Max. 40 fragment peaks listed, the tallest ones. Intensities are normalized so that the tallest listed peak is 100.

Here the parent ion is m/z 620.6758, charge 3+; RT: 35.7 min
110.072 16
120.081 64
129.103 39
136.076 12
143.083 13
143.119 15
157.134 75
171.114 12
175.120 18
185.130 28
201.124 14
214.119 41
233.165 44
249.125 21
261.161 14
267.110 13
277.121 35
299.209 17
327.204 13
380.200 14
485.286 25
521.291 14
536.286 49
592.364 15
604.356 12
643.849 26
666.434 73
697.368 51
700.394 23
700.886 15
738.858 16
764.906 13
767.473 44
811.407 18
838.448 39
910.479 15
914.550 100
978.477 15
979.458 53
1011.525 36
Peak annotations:
* 120.08 = immonium F
* 157.13 = a2
* 175.12 = y1
* 185.13 = b2
* 485.29 = y4
* 643.85 = y11++
* 697.37 = y6
* 700.39 = y12++
* 764.91 = y13++
* 811.41 = y7
* 838.45 = y14++
* 910.48 = y8
* 1011.53 = y9
Peptide: AIFELFKTVNPDNPVR
Conf.: 99%
Alternatives: none
Calculated monoisotopic mass: 1858.9941 Da
Cleavages seen: 10 of 15
From protein: Carbon monoxide dehydrogenase (SAMN02745219_00981, A0A1M6DNC7)
Position in protein: 434-449
Order taken from the database: A1-I2, F6-K7, P11-D12, N13-V15

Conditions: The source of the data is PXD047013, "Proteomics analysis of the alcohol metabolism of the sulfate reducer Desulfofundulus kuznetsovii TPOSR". Source species: Desulfofundulus sp. TPOSR. Recorded for this sample: strain: TPOSR (DSM 110707); genome: GCF_011393055.1; material: cells; treatment: lactate (20 mM) as electron donor; time: mid-exponential phase. Cleaved with trypsin. Mass spectrometer: Orbitrap Exploris 480. Fragmentation method: HCD.